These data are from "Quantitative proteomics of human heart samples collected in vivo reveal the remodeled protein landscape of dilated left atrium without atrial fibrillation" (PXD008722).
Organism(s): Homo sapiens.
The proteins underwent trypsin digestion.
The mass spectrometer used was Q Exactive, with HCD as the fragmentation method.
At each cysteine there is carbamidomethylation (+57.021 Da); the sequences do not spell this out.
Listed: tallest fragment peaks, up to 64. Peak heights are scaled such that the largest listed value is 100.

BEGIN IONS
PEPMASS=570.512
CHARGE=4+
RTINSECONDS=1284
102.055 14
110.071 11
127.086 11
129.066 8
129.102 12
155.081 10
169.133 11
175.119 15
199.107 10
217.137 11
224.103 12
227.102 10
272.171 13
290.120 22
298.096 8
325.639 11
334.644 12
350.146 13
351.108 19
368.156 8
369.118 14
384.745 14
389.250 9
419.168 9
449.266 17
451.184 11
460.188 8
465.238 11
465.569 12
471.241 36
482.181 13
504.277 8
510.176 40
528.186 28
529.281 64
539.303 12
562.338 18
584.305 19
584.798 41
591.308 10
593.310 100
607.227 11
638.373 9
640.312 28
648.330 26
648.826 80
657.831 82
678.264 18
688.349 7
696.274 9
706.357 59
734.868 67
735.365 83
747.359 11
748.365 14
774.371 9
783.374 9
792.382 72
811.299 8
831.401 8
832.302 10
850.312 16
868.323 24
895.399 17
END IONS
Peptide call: ETHCPADGPEQCELVQRPR
Match probability: 99%
Not ruled out: none close
Mods: only the fixed ones
Calculated monoisotopic mass: 2278.0219 Da
Cleavages seen: 12 of 18
Protein's organism: Homo sapiens
Observed mass: 2278.019 Da
Order not shown by the fragments: E1-H3, P5-A6, L14-R17
Peak assignments: 102.055 is a1, 110.071 is imm. H, 127.086 is int GP-CO, 155.081 is int GP, 175.119 is y1, 199.107 is int PE-CO, 227.102 is int PE, 272.171 is y2, 298.096 is int HC, 350.146 is b3-H2O, 368.156 is b3, 384.745 is y6++, 449.266 is y7++, 471.241 is y11+++, 510.176 is b4-H2O, 528.186 is b4, 529.281 is y8++, 539.303 is y4-NH3, 584.305 is y9-H2O++, 584.798 is y9-NH3++, 593.310 is y9++, 607.227 is b5-H2O, 638.373 is y5-NH3, 648.826 is y10-H2O++, 657.831 is y10++, 678.264 is b6-H2O, 696.274 is b6, 706.357 is y11++, 734.868 is y12++, 735.365 is y12++ 13C, 783.374 is y13-H2O++, 792.382 is y13++, 811.299 is b7, 850.312 is b8-H2O, 868.323 is b8